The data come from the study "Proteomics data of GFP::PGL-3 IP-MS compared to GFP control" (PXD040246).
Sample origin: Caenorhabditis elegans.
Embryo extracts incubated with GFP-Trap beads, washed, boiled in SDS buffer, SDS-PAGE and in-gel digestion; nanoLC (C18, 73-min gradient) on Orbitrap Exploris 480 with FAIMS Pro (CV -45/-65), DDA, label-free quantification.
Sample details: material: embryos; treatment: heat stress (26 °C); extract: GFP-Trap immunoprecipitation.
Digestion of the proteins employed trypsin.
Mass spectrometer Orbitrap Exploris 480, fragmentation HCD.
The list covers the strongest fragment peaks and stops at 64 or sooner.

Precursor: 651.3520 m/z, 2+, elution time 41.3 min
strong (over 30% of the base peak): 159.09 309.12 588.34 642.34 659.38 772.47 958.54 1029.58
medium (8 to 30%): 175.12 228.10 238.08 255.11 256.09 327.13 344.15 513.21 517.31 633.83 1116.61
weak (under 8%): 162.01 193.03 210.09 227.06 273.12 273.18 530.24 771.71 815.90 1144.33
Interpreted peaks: 175.12 is y1 +R, 517.31 is y5, 588.34 is y6 +A, 659.38 is y7 +A, 772.47 is y8 +L, 958.54 is y9 +W, 1029.58 is y10 +A, 1116.61 is y11 +S, 273.12 is b2 +[Carbamidomethyl]-QS, 344.15 is b3 +A, 530.24 is b4 +W, 255.11 is b2-18, 256.09 is b2-17, 327.13 is b3-17, 513.21 is b4-17, 642.34 is p-18^2+, 159.09 is W immonium
First choice: [Carbamidomethyl]-QSAWLAAGSVVR
Confidence: medium, 65%
Not ruled out: something unlisted (very low, 35%)